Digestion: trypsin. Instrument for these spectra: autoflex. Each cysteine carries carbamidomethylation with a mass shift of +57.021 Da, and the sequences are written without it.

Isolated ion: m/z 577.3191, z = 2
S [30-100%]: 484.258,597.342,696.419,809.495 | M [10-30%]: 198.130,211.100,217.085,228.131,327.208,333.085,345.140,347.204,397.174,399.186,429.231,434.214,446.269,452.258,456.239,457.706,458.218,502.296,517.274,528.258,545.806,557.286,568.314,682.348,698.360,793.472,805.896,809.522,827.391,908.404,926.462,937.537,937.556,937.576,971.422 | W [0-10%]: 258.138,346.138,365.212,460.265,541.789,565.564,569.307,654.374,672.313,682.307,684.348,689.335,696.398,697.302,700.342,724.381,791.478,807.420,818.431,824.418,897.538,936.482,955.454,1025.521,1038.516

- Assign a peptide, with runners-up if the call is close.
  SEQLVLHTAR
Confidence in the match: 99%
Also possible: none in contention

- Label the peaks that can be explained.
  b2 = 217.085, b3 = 345.140, y3 = 347.204, b4 = 458.218, y4 = 484.258, b5 = 557.286, parent-18(2+) = 568.314, y5 = 597.342, y6 = 696.419, y7-18 = 791.478, b7 = 807.420, y7 = 809.495, y8 = 937.556

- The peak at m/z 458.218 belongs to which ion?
  The peak at m/z 458.218 comes from b4, that is, the first 4 residues (SEQL), charge 1+.

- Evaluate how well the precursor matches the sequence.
  Calculation gives m/z 577.3198, hence an error of -1.3 ppm.